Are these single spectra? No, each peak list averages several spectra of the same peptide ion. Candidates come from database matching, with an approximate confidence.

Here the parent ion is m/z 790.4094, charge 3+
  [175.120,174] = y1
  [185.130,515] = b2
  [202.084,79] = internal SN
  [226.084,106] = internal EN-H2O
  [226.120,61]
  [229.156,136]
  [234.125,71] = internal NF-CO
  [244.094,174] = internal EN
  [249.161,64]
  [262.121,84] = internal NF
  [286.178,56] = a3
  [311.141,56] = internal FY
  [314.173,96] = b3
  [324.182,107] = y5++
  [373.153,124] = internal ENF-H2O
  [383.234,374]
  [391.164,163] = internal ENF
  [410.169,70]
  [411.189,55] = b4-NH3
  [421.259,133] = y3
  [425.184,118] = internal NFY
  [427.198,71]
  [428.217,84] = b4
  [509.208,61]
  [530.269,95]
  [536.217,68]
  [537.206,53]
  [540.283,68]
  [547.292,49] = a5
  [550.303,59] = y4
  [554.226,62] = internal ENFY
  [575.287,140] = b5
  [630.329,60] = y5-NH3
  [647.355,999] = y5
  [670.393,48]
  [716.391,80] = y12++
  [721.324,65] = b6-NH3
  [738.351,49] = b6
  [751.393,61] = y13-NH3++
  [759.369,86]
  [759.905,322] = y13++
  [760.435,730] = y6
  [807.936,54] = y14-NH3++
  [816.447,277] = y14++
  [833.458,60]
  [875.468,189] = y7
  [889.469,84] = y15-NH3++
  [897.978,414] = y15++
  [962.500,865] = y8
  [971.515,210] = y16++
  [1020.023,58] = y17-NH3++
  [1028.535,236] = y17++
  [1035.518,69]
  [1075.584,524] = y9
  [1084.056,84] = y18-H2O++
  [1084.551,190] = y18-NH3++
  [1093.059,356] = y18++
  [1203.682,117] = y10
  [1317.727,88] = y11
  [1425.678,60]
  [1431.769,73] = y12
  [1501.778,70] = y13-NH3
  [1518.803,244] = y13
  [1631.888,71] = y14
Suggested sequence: AIENFYISNNKISDIPEFVR, confident
Modified residues: none
Explained intensity: 86%
Bonds covered: 17 of 19

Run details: Sample: Escherichia coli. Tandem mass spectra were obtained by HCD.